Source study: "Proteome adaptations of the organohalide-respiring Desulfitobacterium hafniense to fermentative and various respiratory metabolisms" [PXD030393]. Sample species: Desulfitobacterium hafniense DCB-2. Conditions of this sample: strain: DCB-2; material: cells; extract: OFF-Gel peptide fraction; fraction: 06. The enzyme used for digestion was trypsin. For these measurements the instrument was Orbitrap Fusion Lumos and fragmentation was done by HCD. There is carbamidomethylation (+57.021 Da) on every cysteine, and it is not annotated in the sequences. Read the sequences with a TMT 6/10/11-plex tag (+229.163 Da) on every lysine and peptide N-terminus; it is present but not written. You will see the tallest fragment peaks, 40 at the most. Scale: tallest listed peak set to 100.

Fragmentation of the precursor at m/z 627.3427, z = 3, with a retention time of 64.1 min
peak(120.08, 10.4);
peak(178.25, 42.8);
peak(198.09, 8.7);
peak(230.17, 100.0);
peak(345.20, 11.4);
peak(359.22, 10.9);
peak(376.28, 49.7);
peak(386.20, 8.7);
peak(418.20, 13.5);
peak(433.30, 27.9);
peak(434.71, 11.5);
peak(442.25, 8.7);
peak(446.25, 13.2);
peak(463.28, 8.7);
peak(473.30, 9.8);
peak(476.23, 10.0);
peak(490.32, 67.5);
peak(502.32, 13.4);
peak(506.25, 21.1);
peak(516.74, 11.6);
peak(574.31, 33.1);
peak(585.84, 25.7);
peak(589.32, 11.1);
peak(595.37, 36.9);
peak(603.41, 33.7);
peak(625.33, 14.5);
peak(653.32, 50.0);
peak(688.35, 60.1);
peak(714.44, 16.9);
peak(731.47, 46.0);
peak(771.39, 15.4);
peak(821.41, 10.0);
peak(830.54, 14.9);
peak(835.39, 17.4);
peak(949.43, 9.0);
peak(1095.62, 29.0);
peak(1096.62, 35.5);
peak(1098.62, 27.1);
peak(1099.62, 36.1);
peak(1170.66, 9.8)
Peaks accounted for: 376.28 y1+ +K, 490.32 y2+ +N, 603.41 y3+ +I, 731.47 y4+ +Q, 830.54 y5+ +V, 345.20 b1+ +D, 446.25 b2+ +T, 574.31 b3+ +Q, 688.35 b4+ +N, 835.39 b5+ +M[+15.9949], 949.43 b6+ +N, 473.30 y2-NH3+, 714.44 y4-NH3+, 771.39 b5-CH4SO+, 230.17 cleaved tag
Potential peptides: {"DTQNM[+15.9949]NTVQINK": "near certain, 99%"}
PTMs: oxidation on M5
Chemical formula: C72[13C]8H136N20[15N]2O27S
Calculated monoisotopic mass: 1878.9875 Da
Matched intensity: 50%
Species: Desulfitobacterium hafniense
Precursor neutral mass: 1879.006 Da